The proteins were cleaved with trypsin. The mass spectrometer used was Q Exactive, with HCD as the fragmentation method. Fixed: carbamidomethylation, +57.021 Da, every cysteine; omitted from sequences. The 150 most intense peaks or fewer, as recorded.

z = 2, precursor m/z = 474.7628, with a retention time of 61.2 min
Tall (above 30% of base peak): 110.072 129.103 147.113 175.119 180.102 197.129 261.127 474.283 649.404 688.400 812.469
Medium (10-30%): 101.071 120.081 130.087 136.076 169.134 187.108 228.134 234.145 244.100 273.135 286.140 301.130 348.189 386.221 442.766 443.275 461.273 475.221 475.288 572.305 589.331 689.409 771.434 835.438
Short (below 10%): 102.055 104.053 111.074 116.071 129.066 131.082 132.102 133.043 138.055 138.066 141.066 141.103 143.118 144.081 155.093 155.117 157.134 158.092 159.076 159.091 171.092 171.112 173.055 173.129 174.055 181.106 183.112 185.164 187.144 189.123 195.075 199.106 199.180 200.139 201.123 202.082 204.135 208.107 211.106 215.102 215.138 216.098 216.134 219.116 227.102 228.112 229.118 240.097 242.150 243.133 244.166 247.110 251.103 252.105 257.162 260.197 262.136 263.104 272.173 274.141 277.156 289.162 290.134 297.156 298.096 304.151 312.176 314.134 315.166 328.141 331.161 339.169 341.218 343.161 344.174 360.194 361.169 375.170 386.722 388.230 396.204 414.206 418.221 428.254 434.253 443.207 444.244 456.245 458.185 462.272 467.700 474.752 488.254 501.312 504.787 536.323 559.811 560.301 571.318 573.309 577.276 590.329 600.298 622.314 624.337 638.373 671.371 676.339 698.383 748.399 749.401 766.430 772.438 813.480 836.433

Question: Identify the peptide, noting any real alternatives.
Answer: LM[Oxidation]VQINSK
Estimated probability: 99%

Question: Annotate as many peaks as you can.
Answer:
101.071 imm. Q
104.053 imm. M
129.103 y1-H2O
130.087 y1-NH3
147.113 y1
197.129 b2-CH4SO
216.134 y2-H2O
234.145 y2
261.127 b2
297.156 int. INS-H2O
315.166 int. INS
331.161 y3-NH3
341.218 int. VQI
348.189 y3
360.194 b3
375.170 int. M[Oxidation]VQ
386.221 y7-CH4SO++
386.722 y7-CH4SO++ M+1
418.221 y7++
442.766 parent-CH4SO++
444.244 y4-NH3
461.273 y4
462.272 y4 M+1
488.254 b4
571.318 y5-H2O
572.305 y5-NH3
573.309 y5-NH3 M+1
589.331 y5
590.329 y5 M+1
671.371 y6-NH3
688.400 y6
689.409 y6 M+1
771.434 y7-CH4SO
772.438 y7-CH4SO M+1
835.438 y7
Further peaks fit a co-eluting peptide: ASQQEIQHIVNR [z=3] - b2 159.076, y1 175.119, y2 289.162, y3 388.230, y4 501.312, y5 638.373, y6 766.430